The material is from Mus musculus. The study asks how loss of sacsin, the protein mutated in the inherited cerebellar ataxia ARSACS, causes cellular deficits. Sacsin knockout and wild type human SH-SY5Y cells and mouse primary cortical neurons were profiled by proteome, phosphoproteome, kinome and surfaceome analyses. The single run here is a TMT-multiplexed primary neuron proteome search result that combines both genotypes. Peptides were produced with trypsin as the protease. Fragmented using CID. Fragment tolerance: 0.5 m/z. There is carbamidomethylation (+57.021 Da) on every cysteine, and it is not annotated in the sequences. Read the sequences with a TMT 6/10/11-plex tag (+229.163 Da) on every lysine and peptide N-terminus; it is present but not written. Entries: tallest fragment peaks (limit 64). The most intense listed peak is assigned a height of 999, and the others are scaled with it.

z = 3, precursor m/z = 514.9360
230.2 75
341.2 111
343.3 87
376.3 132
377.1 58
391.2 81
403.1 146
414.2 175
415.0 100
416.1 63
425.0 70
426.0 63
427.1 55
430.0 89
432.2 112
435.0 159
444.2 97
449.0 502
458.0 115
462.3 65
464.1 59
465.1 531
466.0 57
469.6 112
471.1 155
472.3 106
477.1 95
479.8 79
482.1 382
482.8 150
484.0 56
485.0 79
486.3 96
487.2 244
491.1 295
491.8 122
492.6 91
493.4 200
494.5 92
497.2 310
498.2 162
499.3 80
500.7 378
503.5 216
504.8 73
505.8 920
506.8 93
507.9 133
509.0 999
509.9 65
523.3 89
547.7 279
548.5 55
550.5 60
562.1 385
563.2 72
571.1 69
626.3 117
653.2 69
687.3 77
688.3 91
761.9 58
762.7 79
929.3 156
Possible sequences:
1. FEFQSLLNCR (confidence 0.99)
Chemical formula: C66[13C]4H108N17[15N]O19S
Calculated monoisotopic mass: 1541.7863 Da
Share of listed intensity explained: 30%
Protein: Polyisoprenoid diphosphate/phosphate phosphohydrolase PLPP6 (Plpp6, Q9D4F2)
Position in protein: 36-45
Measured neutral mass: 1541.786 Da
Order taken from the database: F1-F3, Q4-S5, N8-R10
Peak assignments:
230.2 75 unknown
341.2 111 unknown
343.3 87 unknown
376.3 132 unknown
377.1 58 unknown
391.2 81 unknown
403.1 146 unknown
414.2 175 unknown
415.0 100 unknown
416.1 63 unknown
425.0 70 unknown
426.0 63 unknown
427.1 55 unknown
430.0 89 unknown
432.2 112 unknown
435.0 159 b5++
444.2 97 unknown
449.0 502 y3+
458.0 115 unknown
462.3 65 unknown
464.1 59 unknown
465.1 531 unknown
466.0 57 unknown
469.6 112 unknown
471.1 155 unknown
472.3 106 unknown
477.1 95 unknown
479.8 79 unknown
482.1 382 b6-H2O++
482.8 150 unknown
484.0 56 unknown
485.0 79 unknown
486.3 96 unknown
487.2 244 unknown
491.1 295 b6++
491.8 122 unknown
492.6 91 unknown
493.4 200 unknown
494.5 92 unknown
497.2 310 unknown
498.2 162 unknown
499.3 80 unknown
500.7 378 unknown
503.5 216 unknown
504.8 73 unknown
505.8 920 unknown
506.8 93 unknown
507.9 133 unknown
509.0 999 p-H2O+++
509.9 65 unknown
523.3 89 unknown
547.7 279 b7++
548.5 55 unknown
550.5 60 unknown
562.1 385 y4+
563.2 72 y4+ 13C
571.1 69 unknown
626.3 117 unknown
653.2 69 b3+
687.3 77 unknown
688.3 91 unknown
761.9 58 unknown
762.7 79 unknown
929.3 156 unknown